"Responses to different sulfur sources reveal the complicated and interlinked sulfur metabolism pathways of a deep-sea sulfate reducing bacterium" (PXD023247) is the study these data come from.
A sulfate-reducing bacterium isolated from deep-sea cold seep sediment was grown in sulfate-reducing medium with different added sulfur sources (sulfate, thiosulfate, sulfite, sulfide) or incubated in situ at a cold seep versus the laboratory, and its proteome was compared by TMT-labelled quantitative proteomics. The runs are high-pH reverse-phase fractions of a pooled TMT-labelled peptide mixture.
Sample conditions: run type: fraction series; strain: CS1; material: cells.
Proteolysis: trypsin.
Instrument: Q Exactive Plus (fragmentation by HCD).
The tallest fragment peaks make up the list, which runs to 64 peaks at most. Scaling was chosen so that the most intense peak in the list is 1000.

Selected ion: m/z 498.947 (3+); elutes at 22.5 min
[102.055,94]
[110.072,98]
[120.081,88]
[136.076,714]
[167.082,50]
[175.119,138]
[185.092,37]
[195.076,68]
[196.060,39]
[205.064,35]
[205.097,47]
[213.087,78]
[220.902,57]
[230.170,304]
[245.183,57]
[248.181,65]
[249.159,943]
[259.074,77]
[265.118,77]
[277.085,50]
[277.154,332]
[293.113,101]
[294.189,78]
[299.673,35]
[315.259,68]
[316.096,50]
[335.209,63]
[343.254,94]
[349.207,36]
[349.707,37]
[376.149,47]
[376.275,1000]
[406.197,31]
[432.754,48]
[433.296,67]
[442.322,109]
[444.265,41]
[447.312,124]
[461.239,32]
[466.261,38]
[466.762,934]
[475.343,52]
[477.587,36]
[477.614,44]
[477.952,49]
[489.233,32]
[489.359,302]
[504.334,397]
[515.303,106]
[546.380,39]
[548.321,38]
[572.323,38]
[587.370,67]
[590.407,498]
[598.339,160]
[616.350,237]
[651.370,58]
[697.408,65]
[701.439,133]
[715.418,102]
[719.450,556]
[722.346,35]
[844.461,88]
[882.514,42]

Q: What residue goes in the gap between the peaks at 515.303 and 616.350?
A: Observed 101.047, residue mass 101.048, matched to threonine (T).

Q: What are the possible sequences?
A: {"[+229.1629]-DVATVEM[+15.9949]GAK[+229.1629]": "near certain, 99%"}

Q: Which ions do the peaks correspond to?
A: 102.055 is immonium E | 230.170 is tag ion | 376.275 is y1 | 444.265 is b2 | 447.312 is y2 | 477.614 is parent-CH4SO+++ | 477.952 is parent-CH4SO+++ isotope | 504.334 is y3 | 515.303 is b3 | 587.370 is y4-CH4SO | 598.339 is b4-H2O | 616.350 is b4 | 651.370 is y4 | 697.408 is b5-H2O | 715.418 is b5 | 844.461 is b6

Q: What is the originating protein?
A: Multidrug efflux RND transporter permease subunit (E8L03_11760, A0ABX6NG15), residues 265 to 274; number of other genes with the same peptide: 1.

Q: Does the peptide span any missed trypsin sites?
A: The peptide contains none.

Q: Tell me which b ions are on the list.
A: b2, b3, b4, b5 and b6.